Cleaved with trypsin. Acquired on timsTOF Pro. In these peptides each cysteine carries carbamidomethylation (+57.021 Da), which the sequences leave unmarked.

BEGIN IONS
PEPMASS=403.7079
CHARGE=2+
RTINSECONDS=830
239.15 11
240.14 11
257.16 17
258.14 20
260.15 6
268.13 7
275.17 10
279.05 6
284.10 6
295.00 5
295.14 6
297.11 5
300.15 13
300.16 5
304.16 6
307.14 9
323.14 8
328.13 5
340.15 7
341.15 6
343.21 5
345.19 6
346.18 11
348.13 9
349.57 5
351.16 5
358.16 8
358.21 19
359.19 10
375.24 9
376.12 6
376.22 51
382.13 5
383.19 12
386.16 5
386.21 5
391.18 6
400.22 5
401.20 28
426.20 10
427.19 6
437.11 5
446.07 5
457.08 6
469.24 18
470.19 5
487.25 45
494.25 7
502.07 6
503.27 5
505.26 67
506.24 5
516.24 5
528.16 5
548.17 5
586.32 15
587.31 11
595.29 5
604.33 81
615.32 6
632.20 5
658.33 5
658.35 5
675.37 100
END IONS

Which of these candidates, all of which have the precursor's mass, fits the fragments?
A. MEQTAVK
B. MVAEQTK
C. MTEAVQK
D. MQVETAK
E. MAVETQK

E = MAVETQK. Tally of matched b and y ions: 1 for A, 3 for B, 2 for C, 1 for D and 5 for E.

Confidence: 99%
Fragment assignments:
257.16 y2-H2O
258.14 y2-NH3
275.17 y2
300.16 internal-AVE
358.21 y3-H2O
359.19 y3-NH3
376.22 y3
401.20 internal-AVET
487.25 y4-H2O
505.26 y4
586.32 y5-H2O
604.33 y5
658.33 y6-NH3
675.37 y6